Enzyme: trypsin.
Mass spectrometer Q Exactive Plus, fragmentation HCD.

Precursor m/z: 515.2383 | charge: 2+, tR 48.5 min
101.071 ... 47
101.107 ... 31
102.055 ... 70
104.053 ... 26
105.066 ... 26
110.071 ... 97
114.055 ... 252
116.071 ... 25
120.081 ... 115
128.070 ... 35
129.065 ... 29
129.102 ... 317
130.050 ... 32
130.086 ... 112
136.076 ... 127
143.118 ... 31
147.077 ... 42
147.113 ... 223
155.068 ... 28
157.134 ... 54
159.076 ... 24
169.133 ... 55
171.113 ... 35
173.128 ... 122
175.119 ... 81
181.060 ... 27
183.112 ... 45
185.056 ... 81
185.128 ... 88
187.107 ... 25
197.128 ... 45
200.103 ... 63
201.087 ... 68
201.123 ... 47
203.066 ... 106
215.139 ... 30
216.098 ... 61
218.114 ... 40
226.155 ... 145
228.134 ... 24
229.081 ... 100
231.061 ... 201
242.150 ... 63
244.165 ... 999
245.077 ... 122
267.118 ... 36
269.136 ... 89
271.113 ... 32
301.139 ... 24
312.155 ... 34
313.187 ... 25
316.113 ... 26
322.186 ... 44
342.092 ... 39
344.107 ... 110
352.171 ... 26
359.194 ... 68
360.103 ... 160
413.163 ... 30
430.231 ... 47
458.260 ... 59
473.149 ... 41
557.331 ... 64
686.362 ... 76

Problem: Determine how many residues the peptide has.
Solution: 9 residues long.

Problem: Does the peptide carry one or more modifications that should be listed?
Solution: Yes, as follows: acetylation on the N-terminus.

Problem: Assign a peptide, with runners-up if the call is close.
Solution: (+42.01)-ADDEVVDPK (firm)

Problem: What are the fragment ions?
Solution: Imm-K 101.107 | Imm-E 102.055 | b1 114.055 | y1-H2O 129.102 | y1-NH3 130.086 | y1 147.113 | a2 201.087 | internal DD-CO 203.066 | y2-H2O 226.155 | b2 229.081 | internal DD 231.061 | y2 244.165 | internal DE 245.077 | internal VDP 312.155 | a3 316.113 | internal DDE-H2O 342.092 | b3 344.107 | y3 359.194 | internal DDE 360.103 | y4 458.260 | b4 473.149 | y5 557.331 | y6 686.362

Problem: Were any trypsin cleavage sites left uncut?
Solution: Missed sites: 0.